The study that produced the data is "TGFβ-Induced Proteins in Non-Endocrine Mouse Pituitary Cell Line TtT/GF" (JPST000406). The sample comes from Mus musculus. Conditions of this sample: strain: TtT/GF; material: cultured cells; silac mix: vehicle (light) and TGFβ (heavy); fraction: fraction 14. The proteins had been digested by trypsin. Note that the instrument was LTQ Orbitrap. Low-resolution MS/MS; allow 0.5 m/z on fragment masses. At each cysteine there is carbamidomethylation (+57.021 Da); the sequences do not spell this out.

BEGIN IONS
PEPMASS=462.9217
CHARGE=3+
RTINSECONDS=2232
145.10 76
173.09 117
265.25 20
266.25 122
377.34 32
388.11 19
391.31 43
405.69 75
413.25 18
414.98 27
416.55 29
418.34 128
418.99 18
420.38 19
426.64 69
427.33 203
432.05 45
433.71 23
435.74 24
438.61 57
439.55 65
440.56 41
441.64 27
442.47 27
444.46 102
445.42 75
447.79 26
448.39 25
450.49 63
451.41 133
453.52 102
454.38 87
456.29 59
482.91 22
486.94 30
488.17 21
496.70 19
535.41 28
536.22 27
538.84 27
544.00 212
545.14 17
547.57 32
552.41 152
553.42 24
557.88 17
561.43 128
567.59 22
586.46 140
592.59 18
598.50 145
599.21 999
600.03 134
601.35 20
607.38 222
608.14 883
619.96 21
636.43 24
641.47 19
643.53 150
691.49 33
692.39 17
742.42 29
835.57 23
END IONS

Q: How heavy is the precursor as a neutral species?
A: The expression (m/z − 1.00728) × 3 evaluates to 1385.743 Da.

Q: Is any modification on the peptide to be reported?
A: Yes, modified as follows: a heavy SILAC label on K12.

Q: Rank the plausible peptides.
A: TAQNHPMLVELK(+6.02), probability 99%

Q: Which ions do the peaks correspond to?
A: 145.10 is a2+ | 173.09 is b2+ | 266.25 is y2+ | 377.34 is y3-H2O+ | 418.34 is y7++ | 486.94 is y8++ | 544.00 is y9++ | 552.41 is b5+ or b10-H2O++ | 561.43 is b10++ | 599.21 is y10-H2O++ or y10-NH3++ | 607.38 is y5+ | 608.14 is y10++ | 643.53 is y11++ | 835.57 is y7+